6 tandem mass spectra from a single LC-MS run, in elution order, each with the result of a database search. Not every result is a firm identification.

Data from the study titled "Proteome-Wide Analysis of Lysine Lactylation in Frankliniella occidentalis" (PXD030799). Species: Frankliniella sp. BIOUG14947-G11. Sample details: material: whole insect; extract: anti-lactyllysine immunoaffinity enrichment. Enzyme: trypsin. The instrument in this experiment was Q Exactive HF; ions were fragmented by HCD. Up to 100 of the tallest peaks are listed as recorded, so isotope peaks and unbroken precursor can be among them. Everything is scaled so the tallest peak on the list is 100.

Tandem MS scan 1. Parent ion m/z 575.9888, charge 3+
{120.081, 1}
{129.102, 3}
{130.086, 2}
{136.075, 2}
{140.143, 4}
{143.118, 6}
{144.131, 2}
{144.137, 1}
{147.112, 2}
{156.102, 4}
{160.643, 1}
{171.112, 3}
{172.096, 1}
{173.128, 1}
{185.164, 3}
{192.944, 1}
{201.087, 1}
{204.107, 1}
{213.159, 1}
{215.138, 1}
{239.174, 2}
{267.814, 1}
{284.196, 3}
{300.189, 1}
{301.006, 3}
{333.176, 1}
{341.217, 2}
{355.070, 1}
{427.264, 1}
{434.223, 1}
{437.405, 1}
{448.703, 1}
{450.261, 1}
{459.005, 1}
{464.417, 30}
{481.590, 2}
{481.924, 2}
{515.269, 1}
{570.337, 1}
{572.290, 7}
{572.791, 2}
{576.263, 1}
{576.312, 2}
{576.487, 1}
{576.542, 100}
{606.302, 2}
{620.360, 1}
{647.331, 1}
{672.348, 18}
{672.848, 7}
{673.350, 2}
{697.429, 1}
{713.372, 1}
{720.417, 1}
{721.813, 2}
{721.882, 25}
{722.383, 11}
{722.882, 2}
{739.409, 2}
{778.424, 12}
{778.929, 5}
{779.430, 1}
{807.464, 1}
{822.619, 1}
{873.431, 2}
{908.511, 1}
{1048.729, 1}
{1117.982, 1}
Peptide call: GLIVK(lac)NRPEGGVTGEK, 0.90
Formula: C74H128N22O25; Calculated monoisotopic mass: 1724.9421 Da; Measured neutral mass: 1724.945 Da
Peak labels:
y1-H2O 129.102
y1-NH3 130.086
a2 143.118
y1 147.112
b2 171.112
int(IV-CO) 185.164
int(IV) 213.159
b3 284.196
int(VK(lac)) 300.189
y3 333.176
b7 2+ 427.264
y4 434.223
y13 3+ 481.590
y13 3+ isotope 481.924
y10 2+ 515.269
int(VK(lac)NR) 570.337
y11 2+ 572.290
y11 2+ isotope 572.791
y7 647.331
y12 2+ 672.348
y12 2+ isotope 672.848
y12 2+ 2nd isotope 673.350
b6 697.429
y13-NH3 2+ 713.372
y13 2+ 721.882
y13 2+ isotope 722.383
y13 2+ 2nd isotope 722.882
y14 2+ 778.424
y14 2+ isotope 778.929
y14 2+ 2nd isotope 779.430
y9 873.431

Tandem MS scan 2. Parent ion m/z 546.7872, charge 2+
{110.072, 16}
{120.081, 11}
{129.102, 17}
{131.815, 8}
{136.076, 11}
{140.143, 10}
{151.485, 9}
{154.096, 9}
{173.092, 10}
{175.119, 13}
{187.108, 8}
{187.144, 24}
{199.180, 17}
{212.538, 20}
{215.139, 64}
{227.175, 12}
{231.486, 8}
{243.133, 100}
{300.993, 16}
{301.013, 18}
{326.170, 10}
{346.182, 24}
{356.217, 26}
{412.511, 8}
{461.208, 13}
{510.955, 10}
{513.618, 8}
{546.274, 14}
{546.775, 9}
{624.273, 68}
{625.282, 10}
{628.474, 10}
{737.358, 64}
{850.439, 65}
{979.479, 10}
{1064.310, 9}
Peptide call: IEILYDGNR, 0.50; LEILYDGNR, 0.50
Measured neutral mass: 1091.560 Da
Peak labels (first sequence):
Y immonium 136.076
y1 175.119
int(IL-CO) 199.180
a2 215.139
int(IL) 227.175
b2 243.133
y3 346.182
b3 356.217
y4 461.208
y5 624.273
y5 isotope 625.282
y6 737.358
y7 850.439
y8 979.479

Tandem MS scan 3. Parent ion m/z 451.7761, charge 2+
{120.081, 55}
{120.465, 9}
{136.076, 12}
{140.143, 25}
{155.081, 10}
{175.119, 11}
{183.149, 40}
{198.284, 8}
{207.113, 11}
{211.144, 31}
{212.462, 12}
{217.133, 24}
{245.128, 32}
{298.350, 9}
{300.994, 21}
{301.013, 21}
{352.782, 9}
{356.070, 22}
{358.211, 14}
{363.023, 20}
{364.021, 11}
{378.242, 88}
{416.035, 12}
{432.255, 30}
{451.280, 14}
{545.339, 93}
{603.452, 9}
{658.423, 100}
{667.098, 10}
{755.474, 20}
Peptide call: FPIIGK(lac)R, 0.90
Formula: C43H71N11O10; Calculated monoisotopic mass: 901.5385 Da; Measured neutral mass: 901.538 Da
Peak labels:
F immonium 120.081
y1 175.119
int(PI-CO) 183.149
int(PI) 211.144
a2 217.133
b2 245.128
b3 358.211
y6 2+ 378.242
y3 432.255
y4 545.339
y5 658.423
y6 755.474

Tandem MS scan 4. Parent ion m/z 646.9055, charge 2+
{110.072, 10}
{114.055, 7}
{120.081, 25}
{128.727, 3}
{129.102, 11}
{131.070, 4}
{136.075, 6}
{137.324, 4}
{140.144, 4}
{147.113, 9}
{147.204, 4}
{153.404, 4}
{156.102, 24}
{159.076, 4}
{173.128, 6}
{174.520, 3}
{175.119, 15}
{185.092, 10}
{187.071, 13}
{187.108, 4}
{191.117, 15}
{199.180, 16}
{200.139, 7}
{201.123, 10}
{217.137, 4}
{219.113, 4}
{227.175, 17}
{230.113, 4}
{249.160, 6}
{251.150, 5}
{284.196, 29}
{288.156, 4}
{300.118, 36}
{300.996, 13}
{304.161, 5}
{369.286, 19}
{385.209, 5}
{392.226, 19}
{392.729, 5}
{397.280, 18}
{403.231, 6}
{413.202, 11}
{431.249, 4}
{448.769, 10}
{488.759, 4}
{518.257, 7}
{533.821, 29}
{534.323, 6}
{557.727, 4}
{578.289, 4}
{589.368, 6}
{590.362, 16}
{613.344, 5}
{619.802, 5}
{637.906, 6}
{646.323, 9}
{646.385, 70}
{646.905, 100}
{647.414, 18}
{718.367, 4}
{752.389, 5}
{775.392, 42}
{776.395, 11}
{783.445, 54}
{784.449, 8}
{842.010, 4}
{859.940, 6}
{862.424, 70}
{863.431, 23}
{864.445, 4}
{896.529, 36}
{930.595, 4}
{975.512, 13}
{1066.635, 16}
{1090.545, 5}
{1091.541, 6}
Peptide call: LLGIIHGLTK(lac)R, 0.85
Formula: C59H105N17O15; Calculated monoisotopic mass: 1291.7976 Da; Measured neutral mass: 1291.796 Da
Peak labels:
H immonium 110.072
y1 175.119
a2 199.180
b2 227.175
b3 284.196
a4 369.286
y6 2+ 392.226
y6 2+ isotope 392.729
b4 397.280
y7 2+ 448.769
y9 2+ 533.821
y9 2+ isotope 534.323
y4 589.368
y10 2+ 590.362
precursor-H2O 2+ 637.906
precursor 2+ 646.905
y6 783.445
y6 isotope 784.449
y7 896.529
y9 1066.635

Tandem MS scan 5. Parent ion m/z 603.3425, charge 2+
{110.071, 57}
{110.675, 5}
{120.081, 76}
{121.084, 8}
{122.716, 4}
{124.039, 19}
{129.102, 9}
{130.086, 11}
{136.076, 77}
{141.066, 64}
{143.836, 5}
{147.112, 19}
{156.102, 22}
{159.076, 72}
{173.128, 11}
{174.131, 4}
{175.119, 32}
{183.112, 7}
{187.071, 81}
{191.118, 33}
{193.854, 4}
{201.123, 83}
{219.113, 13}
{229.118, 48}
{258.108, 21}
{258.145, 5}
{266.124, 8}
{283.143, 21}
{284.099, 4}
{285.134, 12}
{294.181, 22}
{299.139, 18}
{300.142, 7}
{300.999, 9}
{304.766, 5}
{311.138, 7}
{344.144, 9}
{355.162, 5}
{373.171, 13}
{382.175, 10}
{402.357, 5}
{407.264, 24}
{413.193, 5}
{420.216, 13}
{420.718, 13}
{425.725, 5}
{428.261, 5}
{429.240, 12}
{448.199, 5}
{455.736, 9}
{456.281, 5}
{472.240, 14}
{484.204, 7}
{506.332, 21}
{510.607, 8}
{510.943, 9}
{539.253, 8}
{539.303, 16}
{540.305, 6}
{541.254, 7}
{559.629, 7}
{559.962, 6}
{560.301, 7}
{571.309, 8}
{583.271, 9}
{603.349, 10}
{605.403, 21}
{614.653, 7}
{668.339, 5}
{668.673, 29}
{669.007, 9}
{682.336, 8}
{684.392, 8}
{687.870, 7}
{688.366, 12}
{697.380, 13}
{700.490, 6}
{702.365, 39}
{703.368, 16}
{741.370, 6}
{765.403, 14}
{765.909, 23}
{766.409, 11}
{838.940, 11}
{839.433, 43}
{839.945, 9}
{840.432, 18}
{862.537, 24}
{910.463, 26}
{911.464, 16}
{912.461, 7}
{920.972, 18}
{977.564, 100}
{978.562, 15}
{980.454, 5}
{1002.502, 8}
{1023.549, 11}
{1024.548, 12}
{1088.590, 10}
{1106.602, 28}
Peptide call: VEDGK(lac)VVLFK, 0.90
Formula: C56H92N12O17; Calculated monoisotopic mass: 1204.6703 Da; Measured neutral mass: 1204.670 Da
Peak labels:
F immonium 120.081
F immonium isotope 121.084
y1-H2O 129.102
y1-NH3 130.086
y1 147.112
a2 201.123
b2 229.118
y2 294.181
b3 344.144
int(DGK(lac)) 373.171
y3 407.264
int(GK(lac)VV) 456.281
int(DGK(lac)V) 472.240
y4 506.332
b5-H2O 583.271
y5 605.403
b6-H2O 682.336
y7 862.537
y8 977.564
y8 isotope 978.562
y9-H2O 1088.590
y9 1106.602

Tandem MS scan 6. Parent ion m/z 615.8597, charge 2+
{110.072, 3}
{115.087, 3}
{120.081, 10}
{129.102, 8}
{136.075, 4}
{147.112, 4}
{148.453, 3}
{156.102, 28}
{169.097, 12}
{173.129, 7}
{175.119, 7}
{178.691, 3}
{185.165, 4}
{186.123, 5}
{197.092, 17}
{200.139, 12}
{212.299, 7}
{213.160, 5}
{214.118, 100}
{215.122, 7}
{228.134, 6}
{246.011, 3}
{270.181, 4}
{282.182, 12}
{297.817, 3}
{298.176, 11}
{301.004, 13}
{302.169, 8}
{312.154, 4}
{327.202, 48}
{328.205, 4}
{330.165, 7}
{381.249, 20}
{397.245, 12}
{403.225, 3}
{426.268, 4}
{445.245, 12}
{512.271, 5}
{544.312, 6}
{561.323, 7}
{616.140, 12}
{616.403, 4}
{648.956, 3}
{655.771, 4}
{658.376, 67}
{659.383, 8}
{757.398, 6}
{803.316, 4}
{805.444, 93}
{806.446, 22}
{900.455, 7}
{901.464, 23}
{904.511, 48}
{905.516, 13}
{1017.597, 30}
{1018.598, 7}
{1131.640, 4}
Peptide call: VNLVFPK(lac)VDK, 0.90
Formula: C58H95N13O16; Calculated monoisotopic mass: 1229.7020 Da; Measured neutral mass: 1229.705 Da
Peak labels:
F immonium 120.081
y1-H2O 129.102
y1 147.112
int(LV-CO) 185.165
a2 186.123
b2-NH3 197.092
int(NL-CO) 200.139
int(LV) 213.160
b2 214.118
b2 isotope 215.122
int(NL) 228.134
int(PK(lac)-CO) 270.181
int(PK(lac)) 298.176
b3 327.202
b3 isotope 328.205
int(PK(lac)V) 397.245
y6 2+ 403.225
b4 426.268
int(FPK(lac)) 445.245
int(PK(lac)VD) 512.271
int(VFPK(lac)) 544.312
y4 561.323
y5 658.376
y5 isotope 659.383
y6 805.444
y6 isotope 806.446
y7 904.511
y7 isotope 905.516
y8 1017.597
y8 isotope 1018.598
y9 1131.640